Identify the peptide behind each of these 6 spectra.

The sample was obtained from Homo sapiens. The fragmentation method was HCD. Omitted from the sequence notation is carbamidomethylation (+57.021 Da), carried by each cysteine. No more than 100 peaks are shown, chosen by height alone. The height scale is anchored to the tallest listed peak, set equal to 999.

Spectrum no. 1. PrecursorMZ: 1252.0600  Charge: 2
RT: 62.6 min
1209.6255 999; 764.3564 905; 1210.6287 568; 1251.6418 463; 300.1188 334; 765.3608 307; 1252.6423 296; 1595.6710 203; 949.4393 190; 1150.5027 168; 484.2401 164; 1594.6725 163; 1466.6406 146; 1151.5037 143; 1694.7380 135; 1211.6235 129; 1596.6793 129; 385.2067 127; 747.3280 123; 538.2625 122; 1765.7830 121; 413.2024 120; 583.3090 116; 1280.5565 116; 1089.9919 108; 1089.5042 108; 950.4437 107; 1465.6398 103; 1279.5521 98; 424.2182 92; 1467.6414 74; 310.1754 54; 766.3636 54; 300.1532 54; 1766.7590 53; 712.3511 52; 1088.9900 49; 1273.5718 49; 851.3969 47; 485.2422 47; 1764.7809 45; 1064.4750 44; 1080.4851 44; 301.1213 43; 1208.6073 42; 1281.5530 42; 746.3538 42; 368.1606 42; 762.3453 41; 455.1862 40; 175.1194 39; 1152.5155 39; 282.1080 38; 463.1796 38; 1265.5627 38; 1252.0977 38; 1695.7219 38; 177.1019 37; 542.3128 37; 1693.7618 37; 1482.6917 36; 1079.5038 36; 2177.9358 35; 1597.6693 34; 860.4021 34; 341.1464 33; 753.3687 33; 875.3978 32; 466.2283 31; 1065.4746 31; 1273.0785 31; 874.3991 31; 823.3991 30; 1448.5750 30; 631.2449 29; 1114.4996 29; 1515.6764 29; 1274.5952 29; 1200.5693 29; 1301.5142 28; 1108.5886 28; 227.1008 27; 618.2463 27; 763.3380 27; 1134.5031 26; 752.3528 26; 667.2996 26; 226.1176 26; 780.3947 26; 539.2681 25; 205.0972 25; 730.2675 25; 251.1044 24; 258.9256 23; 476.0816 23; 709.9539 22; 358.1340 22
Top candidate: FYPSDISVEWESNGQPENNYK (99%)
Share of listed intensity explained: 46%
From protein: Immunoglobulin heavy constant gamma 2 (IGHG2, P01859)
Peak assignments: 310.1754: y2 +YK, 424.2182: y3 +N, 538.2625: y4 +N, 667.2996: y5 +E, 764.3564: y6 +P, 949.4393: y8 +GQ, 1150.5027: y10 +SN, 1279.5521: y11 +E, 1465.6398: y12 +W, 1594.6725: y13 +E, 1693.7618: y14 +V, 746.3538: y6-18, 747.3280: y6-17, 874.3991: y7-18, 875.3978: y7-17, 282.1080: int. PSD-18, 300.1188: int. PSD, 341.1464: int. PEN, 358.1340: int. ENN, 413.2024: int. PSDI, 455.1862: int. PENN, 463.1796: int. YPSD, 618.2463: int. PENNY, 301.1213: int. PSD+i, 539.2681: y4+i, 765.3608: y6+i, 766.3636: y6+2i, 950.4437: y8+i, 1151.5037: y10+i, 1152.5155: y10+2i, 1280.5565: y11+i, 1281.5530: y11+2i, 1466.6406: y12+i, 1467.6414: y12+2i, 1595.6710: y13+i, 1596.6793: y13+2i, 1597.6693: y13+3i

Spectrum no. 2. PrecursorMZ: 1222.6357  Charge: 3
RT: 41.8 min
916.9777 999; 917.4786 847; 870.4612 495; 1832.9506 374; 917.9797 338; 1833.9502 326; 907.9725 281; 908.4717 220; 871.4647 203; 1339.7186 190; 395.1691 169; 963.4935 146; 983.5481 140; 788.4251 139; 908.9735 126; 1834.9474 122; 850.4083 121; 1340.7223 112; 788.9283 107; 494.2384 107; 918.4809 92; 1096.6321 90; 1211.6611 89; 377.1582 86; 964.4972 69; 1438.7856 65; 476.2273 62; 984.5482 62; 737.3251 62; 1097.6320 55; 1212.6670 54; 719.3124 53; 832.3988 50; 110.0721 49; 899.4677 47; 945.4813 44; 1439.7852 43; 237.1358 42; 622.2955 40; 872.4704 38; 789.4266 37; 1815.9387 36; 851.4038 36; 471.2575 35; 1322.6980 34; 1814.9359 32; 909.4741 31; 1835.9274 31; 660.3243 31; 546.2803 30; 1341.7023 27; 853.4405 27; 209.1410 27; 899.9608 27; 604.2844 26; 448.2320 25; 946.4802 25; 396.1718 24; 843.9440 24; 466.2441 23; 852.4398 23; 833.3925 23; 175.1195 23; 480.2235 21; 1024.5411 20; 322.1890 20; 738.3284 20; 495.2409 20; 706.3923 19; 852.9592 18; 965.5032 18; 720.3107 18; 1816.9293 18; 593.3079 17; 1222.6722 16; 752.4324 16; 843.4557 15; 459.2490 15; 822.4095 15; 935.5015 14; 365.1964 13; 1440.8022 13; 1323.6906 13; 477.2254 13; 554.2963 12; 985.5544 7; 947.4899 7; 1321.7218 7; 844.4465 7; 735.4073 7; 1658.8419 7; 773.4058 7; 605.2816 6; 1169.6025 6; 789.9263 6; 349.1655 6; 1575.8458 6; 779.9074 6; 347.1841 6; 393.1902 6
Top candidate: [-17.0265]-QRNGQYELIIQLHEKEQHVQDIIPINSHFR (90%)
Share of listed intensity explained: 84%
From protein: Inositol polyphosphate 5-phosphatase OCRL (OCRL, Q01968)
Peak assignments: 175.1195: y1 +R, 322.1890: y2 +F, 459.2490: y3 +H, 546.2803: y4 +S, 660.3243: y5 +N, 773.4058: y6 +I, 870.4612: y7 +P, 983.5481: y8 +I, 1096.6321: y9 +I, 1211.6611: y10 +D, 1339.7186: y11 +Q, 1438.7856: y12 +V, 1575.8458: y13 +H, 788.4251: y13(2+), 1832.9506: y15 +EQ, 916.9777: y15(2+), 853.4405: b14(2+), 1322.6980: y11-17, 843.4557: y14-18(2+), 843.9440: y14-17(2+), 1814.9359: y15-18, 907.9725: y15-18(2+), 779.9074: b13-18(2+), 209.1410: int. HV-28, 237.1358: int. HV, 365.1964: int. QHV, 377.1582: int. EQH-18, 395.1691: int. EQH, 480.2235: int. HVQD, 494.2384: int. EQHV, 110.0721: H immonium, 396.1718: int. EQH+i, 495.2409: int. EQHV+i, 788.9283: y13(2+)+i, 789.4266: y13(2+)+2i, 789.9263: y13(2+)+3i, 844.4465: y14-17(2+)+i, 871.4647: y7+i, 872.4704: y7+2i, 908.4717: y15-18(2+)+i, 908.9735: y15-18(2+)+2i, 909.4741: y15-18(2+)+3i, 917.4786: y15(2+)+i, 917.9797: y15(2+)+2i, 918.4809: y15(2+)+3i, 984.5482: y8+i, 985.5544: y8+2i, 1097.6320: y9+i, 1212.6670: y10+i, 1323.6906: y11-17+i, 1340.7223: y11+i, 1439.7852: y12+i, 1815.9387: y15-18+i, 1816.9293: y15-18+2i, 1833.9502: y15+i, 1834.9474: y15+2i

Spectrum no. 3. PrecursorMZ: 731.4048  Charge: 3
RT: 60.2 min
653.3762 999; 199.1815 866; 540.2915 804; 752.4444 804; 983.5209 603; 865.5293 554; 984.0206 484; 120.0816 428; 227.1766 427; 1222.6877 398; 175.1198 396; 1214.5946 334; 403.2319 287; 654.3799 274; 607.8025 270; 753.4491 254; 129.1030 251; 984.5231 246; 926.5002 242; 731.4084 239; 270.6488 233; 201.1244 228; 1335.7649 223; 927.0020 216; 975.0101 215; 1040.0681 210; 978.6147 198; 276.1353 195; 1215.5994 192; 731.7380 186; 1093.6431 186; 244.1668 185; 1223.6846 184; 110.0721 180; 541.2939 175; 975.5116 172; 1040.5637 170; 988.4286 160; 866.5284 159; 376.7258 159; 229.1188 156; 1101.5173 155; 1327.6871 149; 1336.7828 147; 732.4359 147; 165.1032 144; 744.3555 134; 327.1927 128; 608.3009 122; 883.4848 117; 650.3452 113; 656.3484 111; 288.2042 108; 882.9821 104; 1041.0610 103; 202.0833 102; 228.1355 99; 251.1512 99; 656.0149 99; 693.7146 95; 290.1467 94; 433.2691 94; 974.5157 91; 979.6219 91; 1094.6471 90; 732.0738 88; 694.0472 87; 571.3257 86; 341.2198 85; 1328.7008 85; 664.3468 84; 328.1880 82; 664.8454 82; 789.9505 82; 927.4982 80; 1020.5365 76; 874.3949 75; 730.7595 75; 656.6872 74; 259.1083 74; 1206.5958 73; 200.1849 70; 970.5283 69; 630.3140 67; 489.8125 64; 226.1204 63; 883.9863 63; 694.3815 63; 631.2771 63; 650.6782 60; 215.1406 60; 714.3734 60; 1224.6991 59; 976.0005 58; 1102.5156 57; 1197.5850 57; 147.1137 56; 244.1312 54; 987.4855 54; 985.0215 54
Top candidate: ILNSGEDKIEDILVLHLDR (99%)
Share of listed intensity explained: 81%
From protein: Inositol polyphosphate 5-phosphatase OCRL (OCRL, Q01968)
Peak assignments: 175.1198: y1 +R, 290.1467: y2 +D, 403.2319: y3 +L, 540.2915: y4 +H, 270.6488: y4(2+), 653.3762: y5 +L, 327.1927: y5(2+), 752.4444: y6 +V, 376.7258: y6(2+), 865.5293: y7 +L, 433.2691: y7(2+), 978.6147: y8 +I, 489.8125: y8(2+), 1093.6431: y9 +D, 1222.6877: y10 +E, 1335.7649: y11 +I, 789.9505: y13(2+) +DK, 882.9821: y15(2+) +GE, 926.5002: y16(2+) +S, 983.5209: y17(2+) +N, 656.0149: y17(3+), 1040.0681: y18(2+) +L, 693.7146: y18(3+), 227.1766: b2 +IL, 341.2198: b3 +N, 970.5283: b9, 1214.5946: b11 +ED, 607.8025: b11(2+), 1327.6871: b12 +I, 664.3468: b12(2+), 974.5157: y17-18(2+), 975.0101: y17-17(2+), 199.1815: a2, 731.4084: precursor(3+), 201.1244: int. DI-28, 202.0833: int. NS, 228.1355: int. LN, 229.1188: int. DI, 244.1312: int. DK, 251.1512: int. LH, 110.0721: H immonium, 200.1849: a2+i, 541.2939: y4+i, 608.3009: b11(2+)+i, 654.3799: y5+i, 656.3484: y17(3+)+i, 656.6872: y17(3+)+2i, 664.8454: b12(2+)+i, 694.0472: y18(3+)+i, 694.3815: y18(3+)+2i, 731.7380: precursor(3+)+i, 732.0738: precursor(3+)+2i, 753.4491: y6+i, 866.5284: y7+i, 883.4848: y15(2+)+i, 883.9863: y15(2+)+2i, 927.0020: y16(2+)+i, 927.4982: y16(2+)+2i, 975.5116: y17-17(2+)+i, 979.6219: y8+i, 984.0206: y17(2+)+i, 984.5231: y17(2+)+2i, 985.0215: y17(2+)+3i, 1040.5637: y18(2+)+i, 1041.0610: y18(2+)+2i, 1094.6471: y9+i, 1215.5994: b11+i, 1223.6846: y10+i, 1328.7008: b12+i

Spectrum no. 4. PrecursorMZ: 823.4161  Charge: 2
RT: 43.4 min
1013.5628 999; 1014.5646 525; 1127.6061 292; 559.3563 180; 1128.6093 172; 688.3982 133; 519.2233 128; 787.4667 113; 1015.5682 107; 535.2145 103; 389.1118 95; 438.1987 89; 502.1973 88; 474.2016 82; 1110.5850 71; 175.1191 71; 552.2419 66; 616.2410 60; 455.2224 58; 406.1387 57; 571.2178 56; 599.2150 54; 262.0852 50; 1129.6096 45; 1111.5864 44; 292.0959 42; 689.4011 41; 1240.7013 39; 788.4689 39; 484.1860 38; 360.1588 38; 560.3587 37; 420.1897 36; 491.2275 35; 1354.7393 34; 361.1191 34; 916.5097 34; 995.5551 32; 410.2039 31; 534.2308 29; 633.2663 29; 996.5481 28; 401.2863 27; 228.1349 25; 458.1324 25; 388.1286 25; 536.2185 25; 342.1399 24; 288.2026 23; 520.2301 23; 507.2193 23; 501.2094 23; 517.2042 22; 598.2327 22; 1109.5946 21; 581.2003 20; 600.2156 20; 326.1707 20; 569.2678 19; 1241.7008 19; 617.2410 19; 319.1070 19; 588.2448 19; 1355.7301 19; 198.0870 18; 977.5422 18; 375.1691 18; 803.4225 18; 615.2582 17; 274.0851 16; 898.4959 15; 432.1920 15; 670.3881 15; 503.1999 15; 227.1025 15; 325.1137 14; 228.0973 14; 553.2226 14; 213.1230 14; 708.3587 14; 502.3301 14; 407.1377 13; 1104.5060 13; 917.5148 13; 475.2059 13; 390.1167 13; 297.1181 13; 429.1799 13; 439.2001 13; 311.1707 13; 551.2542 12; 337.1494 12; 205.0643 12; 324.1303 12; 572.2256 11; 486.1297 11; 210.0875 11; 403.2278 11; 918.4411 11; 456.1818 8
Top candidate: SGM[+15.9949]NLNPEVEGTLIR (99%)
Share of listed intensity explained: 77%
From protein: Ribosome-recycling factor, mitochondrial (MRRF, Q96E11)
Peak assignments: 175.1191: y1 +R, 288.2026: y2 +I, 401.2863: y3 +L, 502.3301: y4 +T, 559.3563: y5 +G, 688.3982: y6 +E, 787.4667: y7 +V, 916.5097: y8 +E, 1013.5628: y9 +P, 1127.6061: y10 +N, 1354.7393: y12 +NL, 292.0959: b3 +SGM[+15.9949], 406.1387: b4 +N, 519.2233: b5 +L, 633.2663: b6 +N, 670.3881: y6-18, 898.4959: y8-18, 995.5551: y9-18, 1109.5946: y10-18, 1110.5850: y10-17, 228.0973: b3-64, 274.0851: b3-18, 342.1399: b4-64, 388.1286: b4-18, 389.1118: b4-17, 455.2224: b5-64, 501.2094: b5-18, 502.1973: b5-17, 569.2678: b6-64, 615.2582: b6-18, 616.2410: b6-17, 491.2275: a5, 205.0643: int. GM[+15.9949], 227.1025: int. PE, 228.1349: int. NL, 262.0852: int. M[+15.9949]N, 319.1070: int. GM[+15.9949]N, 326.1707: int. PEV, 375.1691: int. M[+15.9949]NL, 432.1920: int. GM[+15.9949]NL, 390.1167: b4-17+i, 503.1999: b5-17+i, 520.2301: b5+i, 560.3587: y5+i, 617.2410: b6-17+i, 689.4011: y6+i, 788.4689: y7+i, 917.5148: y8+i, 1014.5646: y9+i, 1015.5682: y9+2i, 1111.5864: y10-17+i, 1128.6093: y10+i, 1129.6096: y10+2i

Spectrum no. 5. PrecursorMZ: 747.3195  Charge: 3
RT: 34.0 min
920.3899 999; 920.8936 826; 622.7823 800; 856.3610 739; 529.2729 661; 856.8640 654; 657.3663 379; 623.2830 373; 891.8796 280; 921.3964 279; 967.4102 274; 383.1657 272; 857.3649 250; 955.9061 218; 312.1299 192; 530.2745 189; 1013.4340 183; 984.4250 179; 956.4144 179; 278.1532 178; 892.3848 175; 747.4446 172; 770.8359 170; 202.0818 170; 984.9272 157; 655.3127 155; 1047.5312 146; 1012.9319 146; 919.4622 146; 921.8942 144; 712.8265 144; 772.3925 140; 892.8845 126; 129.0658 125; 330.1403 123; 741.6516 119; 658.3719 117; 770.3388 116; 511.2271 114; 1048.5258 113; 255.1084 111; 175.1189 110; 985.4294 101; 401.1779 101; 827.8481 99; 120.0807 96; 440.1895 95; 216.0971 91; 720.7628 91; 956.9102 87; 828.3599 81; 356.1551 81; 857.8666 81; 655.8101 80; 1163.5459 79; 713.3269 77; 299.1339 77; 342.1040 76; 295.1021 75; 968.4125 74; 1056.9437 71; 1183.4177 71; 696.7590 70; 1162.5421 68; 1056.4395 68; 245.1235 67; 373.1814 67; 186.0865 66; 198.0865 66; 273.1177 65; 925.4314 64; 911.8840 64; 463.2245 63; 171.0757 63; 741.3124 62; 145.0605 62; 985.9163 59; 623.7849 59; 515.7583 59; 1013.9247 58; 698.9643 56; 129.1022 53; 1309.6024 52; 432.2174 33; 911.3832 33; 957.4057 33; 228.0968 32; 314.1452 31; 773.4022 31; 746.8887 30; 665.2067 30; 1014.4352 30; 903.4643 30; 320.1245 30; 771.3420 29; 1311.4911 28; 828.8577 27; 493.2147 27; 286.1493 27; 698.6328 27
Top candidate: GASGGAGAGDDDFDQFDKPGAER (99%)
Share of listed intensity explained: 78%
From protein: RNA-binding protein 33 (RBM33, Q96EV2)
Peak assignments: 175.1189: y1 +R, 432.2174: y4 +GAE, 529.2729: y5 +P, 657.3663: y6 +K, 772.3925: y7 +D, 919.4622: y8 +F, 1047.5312: y9 +Q, 1162.5421: y10 +D, 1309.6024: y11 +F, 655.3127: y11(2+), 712.8265: y12(2+) +D, 770.3388: y13(2+) +D, 827.8481: y14(2+) +D, 856.3610: y15(2+) +G, 891.8796: y16(2+) +A, 920.3899: y17(2+) +G, 955.9061: y18(2+) +A, 984.4250: y19(2+) +G, 1012.9319: y20(2+) +G, 1056.4395: y21(2+) +S, 129.0658: b2 +GA, 216.0971: b3 +S, 273.1177: b4 +G, 330.1403: b5 +G, 401.1779: b6 +A, 286.1493: y2-18, 515.7583: y9-17(2+), 911.3832: y17-18(2+), 911.8840: y17-17(2+), 198.0865: b3-18, 255.1084: b4-18, 312.1299: b5-18, 383.1657: b6-18, 440.1895: b7-18, 511.2271: b8-18, 245.1235: a4, 373.1814: a6, 741.3124: precursor-18(3+), 741.6516: precursor-17(3+), 145.0605: int. SG, 186.0865: int. GGA, 202.0818: int. SGG, 120.0807: F immonium, 530.2745: y5+i, 655.8101: y11(2+)+i, 658.3719: y6+i, 713.3269: y12(2+)+i, 770.8359: y13(2+)+i, 771.3420: y13(2+)+2i, 773.4022: y7+i, 856.8640: y15(2+)+i, 857.3649: y15(2+)+2i, 857.8666: y15(2+)+3i, 892.3848: y16(2+)+i, 892.8845: y16(2+)+2i, 920.8936: y17(2+)+i, 921.3964: y17(2+)+2i, 921.8942: y17(2+)+3i, 956.4144: y18(2+)+i, 956.9102: y18(2+)+2i, 957.4057: y18(2+)+3i, 984.9272: y19(2+)+i, 985.4294: y19(2+)+2i, 1013.4340: y20(2+)+i, 1048.5258: y9+i, 1056.9437: y21(2+)+i, 1163.5459: y10+i

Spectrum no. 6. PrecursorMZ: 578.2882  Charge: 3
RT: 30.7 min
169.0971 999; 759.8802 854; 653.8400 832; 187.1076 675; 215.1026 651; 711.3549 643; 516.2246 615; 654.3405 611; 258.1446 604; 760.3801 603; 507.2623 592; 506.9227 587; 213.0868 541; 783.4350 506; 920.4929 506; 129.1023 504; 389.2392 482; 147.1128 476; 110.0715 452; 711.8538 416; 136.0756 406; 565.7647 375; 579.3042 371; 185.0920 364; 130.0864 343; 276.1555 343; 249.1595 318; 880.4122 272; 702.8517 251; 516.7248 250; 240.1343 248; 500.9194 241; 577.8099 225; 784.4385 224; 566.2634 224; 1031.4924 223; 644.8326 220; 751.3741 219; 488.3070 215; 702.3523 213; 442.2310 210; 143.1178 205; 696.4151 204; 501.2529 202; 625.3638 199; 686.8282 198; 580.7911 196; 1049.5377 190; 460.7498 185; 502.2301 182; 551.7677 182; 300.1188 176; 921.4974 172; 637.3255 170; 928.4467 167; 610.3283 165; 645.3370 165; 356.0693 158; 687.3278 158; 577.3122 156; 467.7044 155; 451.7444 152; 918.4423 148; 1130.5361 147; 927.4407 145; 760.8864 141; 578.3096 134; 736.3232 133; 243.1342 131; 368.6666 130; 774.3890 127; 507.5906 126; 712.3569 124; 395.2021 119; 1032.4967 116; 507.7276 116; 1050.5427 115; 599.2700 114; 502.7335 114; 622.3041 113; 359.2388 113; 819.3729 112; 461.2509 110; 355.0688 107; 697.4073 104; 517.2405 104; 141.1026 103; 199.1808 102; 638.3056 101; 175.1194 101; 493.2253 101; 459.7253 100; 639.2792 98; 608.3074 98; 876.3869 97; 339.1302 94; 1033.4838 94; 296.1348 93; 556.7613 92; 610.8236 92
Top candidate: VDPDSGLEHSAHVLEK (99%)
Share of listed intensity explained: 57%
From protein: Poly [ADP-ribose] polymerase 1 (PARP1, P09874)
Peak assignments: 147.1128: y1 +K, 276.1555: y2 +E, 389.2392: y3 +L, 488.3070: y4 +V, 625.3638: y5 +H, 783.4350: y7 +SA, 920.4929: y8 +H, 460.7498: y8(2+), 1049.5377: y9 +E, 610.3283: y11(2+) +GL, 653.8400: y12(2+) +S, 711.3549: y13(2+) +D, 759.8802: y14(2+) +P, 506.9227: y14(3+), 215.1026: b2 +VD, 129.1023: y1-18, 130.0864: y1-17, 258.1446: y2-18, 451.7444: y8-18(2+), 644.8326: y12-18(2+), 702.3523: y13-18(2+), 751.3741: y14-17(2+), 187.1076: a2, 185.0920: int. DP-28, 213.0868: int. DP, 243.1342: int. LE, 296.1348: int. HSA, 300.1188: int. PDS, 395.2021: int. SAHV, 599.2700: int. PDSGLE, 110.0715: H immonium, 461.2509: y8(2+)+i, 645.3370: y12-18(2+)+i, 654.3405: y12(2+)+i, 702.8517: y13-18(2+)+i, 711.8538: y13(2+)+i, 712.3569: y13(2+)+2i, 760.3801: y14(2+)+i, 760.8864: y14(2+)+2i, 784.4385: y7+i, 921.4974: y8+i, 1050.5427: y9+i